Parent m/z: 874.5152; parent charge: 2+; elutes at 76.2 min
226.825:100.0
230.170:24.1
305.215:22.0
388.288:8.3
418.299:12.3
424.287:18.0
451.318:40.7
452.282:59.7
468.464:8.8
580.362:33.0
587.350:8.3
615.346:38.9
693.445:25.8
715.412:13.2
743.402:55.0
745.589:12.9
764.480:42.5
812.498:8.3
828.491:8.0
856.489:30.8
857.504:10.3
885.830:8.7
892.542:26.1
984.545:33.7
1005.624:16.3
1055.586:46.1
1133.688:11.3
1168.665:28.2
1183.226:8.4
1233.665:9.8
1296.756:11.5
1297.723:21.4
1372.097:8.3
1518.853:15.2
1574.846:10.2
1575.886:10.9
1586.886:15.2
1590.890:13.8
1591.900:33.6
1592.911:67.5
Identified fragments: 451.318 = y1, 580.362 = y2, 693.445 = y3, 764.480 = y4, 892.542 = y5, 1005.624 = y6, 1133.688 = y7, 1296.756 = y8, 452.282 = b1, 615.346 = b2, 743.402 = b3, 856.489 = b4, 984.545 = b5, 1055.586 = b6, 1168.665 = b7, 1297.723 = b8, 424.287 = a1, 587.350 = a2, 715.412 = a3, 828.491 = a4, 305.215 = intact tag
Match: [TMTpro]-FYQLQAIEK[TMTpro] [0.99]
PTMs: a TMTpro tag on the N-terminus and a TMTpro tag on K9; Molecular formula: C70[13C]14H132N14[15N]4O21; Share of listed intensity explained: 60%; Cleavages seen: 8 of 8; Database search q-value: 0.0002; Observed mass: 1747.016 Da

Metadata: Peptides were produced with trypsin as the protease. Mass spectrometer: Orbitrap Fusion Lumos.